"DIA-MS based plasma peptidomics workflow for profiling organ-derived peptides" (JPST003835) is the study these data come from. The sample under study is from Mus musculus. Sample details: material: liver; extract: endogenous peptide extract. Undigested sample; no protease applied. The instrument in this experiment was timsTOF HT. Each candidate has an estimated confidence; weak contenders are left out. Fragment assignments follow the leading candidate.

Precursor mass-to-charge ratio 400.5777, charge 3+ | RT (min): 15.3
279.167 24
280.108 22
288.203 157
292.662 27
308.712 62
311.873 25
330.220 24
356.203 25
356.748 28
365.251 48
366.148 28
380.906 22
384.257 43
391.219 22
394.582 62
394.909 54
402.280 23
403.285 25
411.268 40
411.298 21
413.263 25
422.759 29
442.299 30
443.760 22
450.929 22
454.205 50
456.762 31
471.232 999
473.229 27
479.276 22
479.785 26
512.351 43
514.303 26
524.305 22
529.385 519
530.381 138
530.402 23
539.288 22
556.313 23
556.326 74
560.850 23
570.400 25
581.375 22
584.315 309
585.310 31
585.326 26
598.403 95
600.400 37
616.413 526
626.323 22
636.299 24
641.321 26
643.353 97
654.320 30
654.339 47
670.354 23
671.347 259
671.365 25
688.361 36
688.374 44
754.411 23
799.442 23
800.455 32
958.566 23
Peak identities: y2+ +LR 288.203, y4+ +KI 529.385, y5+ +S 616.413, y5++ 308.712, y6++ +L 365.251, y7++ +D 422.759, b3+ +ARQ 356.203, b4+ +D 471.232, b5+ +L 584.315, b5++ 292.662, b6+ +S 671.347, b7+ +K 799.442, b8++ +I 456.762, y3-NH3+ 384.257, y4-NH3+ 512.351, y5-H2O+ 598.403, y9-NH3++ 556.326, b4-NH3+ 454.205, b6-NH3+ 654.320, b7-H2O++ 391.219, a6+ 643.353, precursor-H2O+++ 394.582, precursor-NH3+++ 394.909, int. LSKI 442.299
Match: ARQDLSKILR
Match confidence: confident
Formula: C51H94N18O15
Precursor error: -2.8 ppm
Explained intensity: 76%
Bonds covered: 6 of 9
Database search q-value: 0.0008
Protein match: Protein FAM98A (Fam98a, Q3TJZ6)
Neutral mass: 1198.711 Da